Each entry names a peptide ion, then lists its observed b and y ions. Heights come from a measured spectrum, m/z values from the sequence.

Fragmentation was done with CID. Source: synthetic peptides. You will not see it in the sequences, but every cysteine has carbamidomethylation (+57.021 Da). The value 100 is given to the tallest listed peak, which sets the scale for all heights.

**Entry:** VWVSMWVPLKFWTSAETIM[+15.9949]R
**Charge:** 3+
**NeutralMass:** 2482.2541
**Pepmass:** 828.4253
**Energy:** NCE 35
n|m/z|rel. int. [%]|ion
1|286.155|17|b2+
2|322.154|4|y2+
3|333.168|1|y5++
4|368.687|1|y6++
5|385.223|8|b3+
6|412.203|3|y7++
7|435.238|10|y3+
8|462.726|10|y8++
9|472.255|10|b4+
10|536.286|29|y4+
11|603.296|15|b5+
12|629.300|11|y10++
13|665.329|61|y5+
14|687.376|7|b11++
15|693.348|26|y11++
16|736.366|42|y6+
17|749.890|8|y12++
18|780.415|36|b12++
19|789.375|43|b6+
20|798.416|100|y13++
21|823.398|4|y7+
22|847.950|48|y14++
23|874.455|10|b14++
24|888.444|36|b7+
25|909.974|23|b15++
26|924.445|61|y8+
27|940.990|87|y15++
28|974.495|42|b16++
29|985.496|5|b8+
30|1006.510|28|y16++
31|1050.026|30|y17++
32|1081.561|13|b18++
33|1098.580|8|b9+
34|1110.525|7|y9+
35|1155.078|6|b19++
36|1192.600|2|y19++
37|1226.675|7|b10+
38|1257.593|4|y10+
39|1373.744|10|b11+
40|1385.688|1|y11+
41|1559.823|5|b12+
42|1747.903|1|b14+

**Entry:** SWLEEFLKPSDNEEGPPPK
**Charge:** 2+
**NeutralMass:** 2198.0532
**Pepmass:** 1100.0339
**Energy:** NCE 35
n|m/z|rel. int. [%]|ion
1|341.218|1|y3+
2|387.203|1|b3+
3|438.271|3|y4+
4|491.727|1|y9++
5|495.293|6|y5+
6|516.245|1|b4+
7|535.243|1|y10++
8|565.798|1|b9++
9|583.770|1|y11++
10|609.314|1|b10++
11|624.335|3|y6+
12|645.288|3|b5+
13|647.817|1|y12++
14|704.359|1|y13++
15|723.849|1|b12++
16|753.378|1|y7+
17|777.894|2|y14++
18|788.370|1|b13++
19|792.356|7|b6+
20|842.415|4|y15++
21|852.891|1|b14++
22|867.421|16|y8+
23|881.402|1|b15++
24|905.440|11|b7+
25|906.936|4|y16++
26|929.928|1|b16++
27|982.448|2|y9+
28|1026.981|1|b18++
29|1033.535|2|b8+
30|1056.518|2|y18++
31|1069.480|7|y10+
32|1130.588|1|b9+
33|1166.532|100|y11+
34|1217.620|1|b10+
35|1294.627|22|y12+
36|1332.647|10|b11+
37|1407.711|7|y13+
38|1446.690|1|b12+
39|1554.780|5|y14+
40|1575.733|2|b13+
41|1683.822|1|y15+
42|1704.775|7|b14+
43|1761.797|2|b15+
44|1812.865|1|y16+
45|1858.849|1|b16+
46|1925.949|1|y17+

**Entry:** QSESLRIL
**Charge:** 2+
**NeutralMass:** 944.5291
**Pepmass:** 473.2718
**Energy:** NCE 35
n|m/z|rel. int. [%]|ion
1|216.098|7|b2+
2|245.186|17|y2+
3|257.689|1|y4++
4|301.205|1|y5++
5|345.140|5|b3+
6|351.182|2|b6++
7|365.727|3|y6++
8|401.287|100|y3+
9|407.725|29|b7++
10|409.243|1|y7++
11|432.173|2|b4+
12|514.371|30|y4+
13|545.257|2|b5+
14|601.403|41|y5+
15|701.358|5|b6+
16|730.446|21|y6+
17|814.442|4|b7+
18|817.478|3|y7+

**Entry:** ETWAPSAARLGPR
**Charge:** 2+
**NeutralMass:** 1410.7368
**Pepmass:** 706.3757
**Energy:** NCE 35
n|m/z|rel. int. [%]|ion
1|231.098|1|b2+
2|272.172|1|y2+
3|329.193|4|y3+
4|335.211|1|y6++
5|370.730|1|y7++
6|414.246|1|y8++
7|417.177|5|b3+
8|442.277|9|y4+
9|462.772|19|y9++
10|488.214|3|b4+
11|498.291|10|y10++
12|542.283|1|b10++
13|585.267|1|b5+
14|591.331|16|y11++
15|598.378|2|y5+
16|619.320|1|b12++
17|641.854|100|y12++
18|669.415|3|y6+
19|672.299|1|b6+
20|740.453|2|y7+
21|743.336|1|b7+
22|814.373|1|b8+
23|827.485|2|y8+
24|924.537|24|y9+
25|970.474|5|b9+
26|995.574|4|y10+
27|1083.558|3|b10+
28|1140.580|3|b11+
29|1181.654|1|y11+
30|1237.632|5|b12+
31|1282.702|1|y12+

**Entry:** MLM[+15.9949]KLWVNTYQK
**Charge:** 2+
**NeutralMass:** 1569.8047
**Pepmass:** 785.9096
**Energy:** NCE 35
n|m/z|rel. int. [%]|ion
1|245.132|2|b2+
2|275.171|4|y2+
3|392.167|49|b3+
4|410.216|5|b6++
5|438.235|8|y3+
6|520.262|16|b4+
7|526.282|6|y8++
8|539.282|13|y4+
9|567.296|7|b9++
10|590.330|18|y9++
11|633.346|43|b5+
12|648.828|4|b10++
13|653.325|42|y5+
14|663.847|44|y10++
15|720.389|18|y11++
16|752.394|44|y6+
17|819.426|20|b6+
18|918.494|25|b7+
19|938.473|100|y7+
20|1032.537|6|b8+
21|1051.557|55|y8+
22|1133.585|6|b9+
23|1179.652|25|y9+
24|1296.648|7|b10+
25|1326.688|4|y10+
26|1424.707|7|b11+

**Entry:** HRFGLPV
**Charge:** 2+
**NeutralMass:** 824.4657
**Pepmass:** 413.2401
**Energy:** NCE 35
n|m/z|rel. int. [%]|ion
1|215.139|70|y2+
2|294.167|11|b2+
3|306.174|6|b5++
4|328.223|3|y3+
5|344.711|1|y6++
6|354.701|52|b6++
7|385.245|7|y4+
8|441.236|2|b3+
9|498.257|2|b4+
10|532.313|5|y5+
11|611.341|100|b5+
12|688.414|3|y6+
13|708.394|1|b6+

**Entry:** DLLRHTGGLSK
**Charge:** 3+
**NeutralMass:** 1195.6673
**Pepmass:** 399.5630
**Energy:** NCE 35
n|m/z|rel. int. [%]|ion
1|147.113|7|y1+
2|229.118|14|b2+
3|231.140|1|y5++
4|234.145|4|y2+
5|249.655|1|b4++
6|281.663|13|y6++
7|318.185|21|b5++
8|342.202|2|b3+
9|347.229|11|y3+
10|350.193|7|y7++
11|368.709|15|b6++
12|404.250|6|y4+
13|425.730|9|b8++
14|428.243|22|y8++
15|461.272|27|y5+
16|482.272|17|b9++
17|484.785|100|y9++
18|498.303|8|b4+
19|525.788|34|b10++
20|541.327|2|y10++
21|562.320|18|y6+
22|635.362|15|b5+
23|699.378|1|y7+
24|736.410|2|b6+
25|793.432|1|b7+
26|850.453|1|b8+
27|963.537|1|b9+

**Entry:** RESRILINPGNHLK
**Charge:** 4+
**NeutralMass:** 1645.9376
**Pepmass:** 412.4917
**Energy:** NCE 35
n|m/z|rel. int. [%]|ion
1|133.090|1|y3+++
2|147.113|5|y1+
3|171.104|1|y4+++
4|177.100|1|b4+++
5|187.095|1|b3++
6|190.112|2|y5+++
7|199.132|2|y3++
8|214.794|1|b5+++
9|222.462|1|y6+++
10|252.489|2|b6+++
11|256.153|2|y4++
12|260.197|16|y2+
13|260.477|16|y7+++
14|265.146|5|b4++
15|284.664|1|y5++
16|286.151|14|b2+
17|290.184|1|b7+++
18|298.171|1|y8+++
19|321.688|5|b5++
20|328.198|2|b8+++
21|333.190|100|y6++
22|373.183|2|b3+
23|378.230|65|b6++
24|390.212|8|y7++
25|397.256|36|y3+
26|417.570|1|b11+++
27|434.772|54|b7++
28|446.754|2|y8++
29|454.605|33|y12+++
30|463.257|33|b12+++
31|497.619|1|y13+++
32|500.951|17|b13+++
33|503.296|2|y9++
34|529.284|1|b4+
35|540.320|3|b9++
36|559.838|1|y10++
37|568.320|26|y5+
38|625.852|16|b11++
39|642.368|1|b5+
40|665.373|27|y6+
41|681.404|1|y12++
42|694.381|13|b12++
43|755.452|1|b6+
44|779.416|1|y7+
45|868.536|1|b7+
46|892.500|1|y8+

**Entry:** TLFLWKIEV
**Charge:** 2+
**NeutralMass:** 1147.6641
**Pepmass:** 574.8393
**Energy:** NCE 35
n|m/z|rel. int. [%]|ion
1|215.139|36|b2+
2|247.129|9|y2+
3|337.697|1|y5++
4|360.213|5|y3+
5|362.207|37|b3+
6|394.239|1|y6++
7|395.237|1|b6++
8|451.779|4|b7++
9|467.773|32|y7++
10|475.292|29|b4+
11|488.308|25|y4+
12|516.300|52|b8++
13|524.315|4|y8++
14|661.371|15|b5+
15|674.387|67|y5+
16|787.471|35|y6+
17|789.466|6|b6+
18|902.550|44|b7+
19|934.540|100|y7+
20|1031.592|33|b8+
21|1047.624|1|y8+

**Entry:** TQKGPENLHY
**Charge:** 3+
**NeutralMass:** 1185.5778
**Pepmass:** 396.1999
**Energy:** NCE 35
n|m/z|rel. int. [%]|ion
1|160.074|1|y2++
2|182.081|17|y1+
3|208.119|1|b4++
4|230.114|16|b2+
5|256.645|2|b5++
6|273.637|2|y4++
7|319.140|6|y2+
8|321.166|7|b6++
9|338.158|2|y5++
10|358.208|3|b3+
11|378.188|10|b7++
12|386.685|12|y6++
13|415.196|10|y7++
14|415.230|10|b4+
15|432.224|6|y3+
16|479.243|100|y8++
17|503.259|50|b9++
18|512.283|23|b5+
19|543.272|40|y9++
20|546.267|16|y4+
21|641.325|1|b6+
22|675.310|2|y5+
23|755.368|1|b7+
24|772.362|1|y6+
25|829.384|7|y7+
26|868.452|1|b8+
27|957.479|1|y8+

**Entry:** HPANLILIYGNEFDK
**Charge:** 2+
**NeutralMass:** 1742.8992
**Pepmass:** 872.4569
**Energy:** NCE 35
n|m/z|rel. int. [%]|ion
1|262.140|1|y2+
2|306.156|1|b3+
3|380.229|1|b7++
4|409.208|9|y3+
5|420.199|3|b4+
6|436.693|4|y7++
7|518.303|2|b9++
8|533.283|4|b5+
9|538.251|3|y4+
10|606.319|3|y10++
11|646.367|17|b6+
12|652.294|6|y5+
13|662.861|7|y11++
14|668.356|9|b12++
15|709.315|30|y6+
16|719.882|11|y12++
17|741.891|22|b13++
18|755.401|4|y13++
19|759.451|26|b7+
20|799.404|10|b14++
21|803.927|49|y14++
22|872.535|1|b8+
23|985.463|30|y8+
24|1035.599|2|b9+
25|1092.620|4|b10+
26|1098.547|32|y9+
27|1206.663|3|b11+
28|1211.631|17|y10+
29|1324.715|7|y11+
30|1335.706|4|b12+
31|1438.758|23|y12+
32|1482.774|3|b13+
33|1509.795|100|y13+
34|1597.801|18|b14+
35|1606.848|7|y14+

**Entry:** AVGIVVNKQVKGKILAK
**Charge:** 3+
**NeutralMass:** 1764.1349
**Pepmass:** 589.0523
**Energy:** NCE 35
n|m/z|rel. int. [%]|ion
1|171.113|1|b2+
2|218.150|1|y2+
3|228.134|4|b3+
4|315.221|1|y6++
5|331.234|1|y3+
6|341.218|4|b4+
7|379.268|1|y7++
8|391.250|1|b8++
9|428.803|1|y8++
10|440.287|2|b5+
11|444.318|1|y4+
12|455.279|1|b9++
13|492.832|2|y9++
14|504.814|1|b10++
15|539.355|1|b6+
16|556.879|2|y10++
17|568.861|4|b11++
18|572.413|1|y5+
19|597.372|1|b12++
20|613.901|6|y11++
21|629.434|4|y6+
22|653.398|1|b7+
23|661.419|1|b13++
24|663.435|27|y12++
25|712.969|69|y13++
26|717.961|2|b14++
27|757.529|3|y7+
28|769.511|8|y14++
29|774.503|5|b15++
30|781.493|1|b8+
31|798.022|100|y15++
32|810.022|14|b16++
33|847.556|1|y16++
34|856.598|2|y8+
35|909.552|1|b9+
36|984.656|1|y9+
37|1008.620|2|b10+
38|1112.751|1|y10+
39|1136.715|1|b11+
40|1226.794|1|y11+
41|1325.863|1|y12+
42|1424.931|1|y13+

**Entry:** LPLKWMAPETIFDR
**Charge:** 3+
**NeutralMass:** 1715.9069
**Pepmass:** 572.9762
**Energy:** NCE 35
n|m/z|rel. int. [%]|ion
1|175.119|1|y1+
2|211.144|2|b2+
3|219.111|1|y3++
4|275.653|1|y4++
5|290.146|2|y2+
6|324.228|1|b3+
7|326.177|3|y5++
8|385.225|1|b6++
9|390.698|1|y6++
10|420.744|18|b7++
11|437.214|23|y3+
12|439.224|100|y7++
13|452.323|2|b4+
14|469.270|7|b8++
15|474.743|7|y8++
16|533.791|10|b9++
17|540.263|1|y9++
18|550.298|13|y4+
19|584.315|6|b10++
20|633.303|1|y10++
21|640.857|9|b11++
22|651.346|20|y5+
23|697.350|3|y11++
24|714.391|2|b12++
25|753.892|18|y12++
26|769.443|5|b6+
27|771.905|5|b13++
28|780.389|6|y6+
29|802.419|18|y13++
30|840.480|50|b7+
31|877.441|24|y7+
32|937.533|1|b8+
33|948.479|3|y8+
34|1066.575|1|b9+
35|1079.519|1|y9+
36|1167.623|1|b10+
37|1265.598|1|y10+